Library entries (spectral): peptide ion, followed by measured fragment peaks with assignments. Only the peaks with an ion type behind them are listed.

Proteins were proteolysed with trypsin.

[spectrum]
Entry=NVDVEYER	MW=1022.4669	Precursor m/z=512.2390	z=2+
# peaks
[136.076,75][Imm-Y] [158.092,6][y1-NH3] [175.119,35][y1] [186.124,100][a2] [187.109,9][int(VD-CO)] [197.092,6][b2-NH3] [214.119,18][b2] [215.103,9][int(VD)] [287.135,7][y2-NH3] [293.113,5][int(EY)]
[312.120,4][b3-NH3] [329.145,8][b3] [344.144,8][int(DVE)] [450.197,7][y3-NH3] [467.225,21][y3] [596.266,20][y4] [695.335,31][y5] [792.357,4][y6-H2O] [810.361,79][y6]
Chance of being right: 0.99

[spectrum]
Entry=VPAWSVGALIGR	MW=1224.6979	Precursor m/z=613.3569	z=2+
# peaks
[141.102,38][int(PA-CO)] [158.093,5][y1-NH3] [159.092,58][Imm-W] [169.097,54][int(PA)] [169.133,29][a2] [171.113,6][int(IG)] [175.119,33][y1] [197.129,47][b2] [232.141,14][y2] [242.151,8][int(GAL)]
[258.124,5][int(AW)] [268.165,28][b3] [345.157,5][int(AWS)] [345.224,7][y3] [355.175,22][int(PAW)] [426.250,12][a4] [442.210,12][int(PAWS)] [454.243,5][b4] [458.309,8][y4] [523.268,7][b5-H2O]
[529.347,8][y5] [541.278,4][b5] [563.823,8][y11^2] [586.367,75][y6] [685.436,39][y7] [772.467,100][y8] [940.539,5][y9-H2O] [958.546,72][y9] [1029.581,60][y10] [1126.627,14][y11]
Chance of being right: 0.99

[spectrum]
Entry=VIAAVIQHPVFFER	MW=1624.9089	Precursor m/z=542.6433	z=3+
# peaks
[120.081,18][Imm-F] [175.119,36][y1] [185.165,100][a2] [213.160,31][b2] [242.150,45][int(AAV)] [256.167,6][int(IAA)] [284.197,10][b3] [327.239,8][a4] [355.233,12][b4] [379.208,6][int(IQH)]
[466.242,8][y7^2] [586.813,4][y9^2] [598.297,8][y4] [794.419,83][y6] [931.477,30][y7] [1042.515,7][y8-NH3] [1059.536,18][y8] [1172.619,10][y9]
Chance of being right: 0.99

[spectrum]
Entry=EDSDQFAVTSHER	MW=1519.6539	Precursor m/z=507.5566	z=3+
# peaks
[120.081,47][Imm-F] [175.119,33][y1] [217.082,9][a2] [221.114,9][y3^2] [227.066,28][b2-H2O] [314.098,11][b3-H2O] [315.154,17][y5^2] [364.690,14][y6^2] [400.206,14][y7^2] [429.126,13][b4-H2O]
[441.220,16][y3] [528.252,40][y4] [528.764,8][y9-H2O^2] [629.300,100][y5] [728.369,50][y6] [799.404,38][y7] [946.474,17][y8]
Chance of being right: 0.99

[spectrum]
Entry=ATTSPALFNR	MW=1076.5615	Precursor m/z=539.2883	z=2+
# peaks
[120.081,12][Imm-F] [141.102,10][int(PA-CO)] [145.097,23][a2] [155.081,11][b2-H2O] [158.092,5][y1-NH3] [169.097,11][int(PA)] [173.092,25][b2] [175.119,32][y1] [185.092,5][int(SP)] [256.129,19][b3-H2O]
[282.181,7][int(PAL)] [343.160,7][b4-H2O] [359.205,35][y6^2] [436.229,13][y3] [529.259,7][b6] [549.315,21][y4] [620.348,26][y5] [700.380,6][y6-NH3] [717.404,100][y6] [804.434,21][y7]
[905.482,30][y8]
Chance of being right: 0.99